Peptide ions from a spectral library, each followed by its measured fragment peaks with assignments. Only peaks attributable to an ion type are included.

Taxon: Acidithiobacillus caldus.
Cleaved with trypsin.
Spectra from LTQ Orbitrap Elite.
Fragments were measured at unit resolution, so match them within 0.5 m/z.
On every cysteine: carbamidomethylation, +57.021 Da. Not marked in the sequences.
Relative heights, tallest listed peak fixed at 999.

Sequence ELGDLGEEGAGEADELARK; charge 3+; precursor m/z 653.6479
225.1 29 b2-H2O
397.2 226 b4-H2O
398.2 42 b4-H2O 13C
510.3 192 b5-H2O
557.3 502 a6
558.8 93 y11++
573.3 52 y17+++
623.4 149 y12++
687.8 99 y13++
716.4 999 y14++
772.9 242 y15++
858.9 148 y17++
Posterior probability: 99%

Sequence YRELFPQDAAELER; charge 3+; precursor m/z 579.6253
304.2 41 y2
355.2 29 b5++
402.2 35 y7++
403.7 52 b6++
417.2 156 y3
457.2 50 y8-H2O++
467.8 243 b7++
514.8 999 y9++
525.3 121 b8++
546.3 214 y4
560.8 448 b9++
596.3 149 b10++
617.3 355 y5
618.3 71 y5 13C
651.8 34 b11-H2O++
660.8 168 b11++
688.4 103 y6
709.4 655 b5 or y12++
717.3 63 b12++
781.9 22 b13++
803.4 227 y7
804.4 89 y7 13C
931.5 33 y8
932.4 11 y8 13C
934.5 26 b7
935.5 13 b7 13C
1028.4 24 y9
Posterior probability: 99%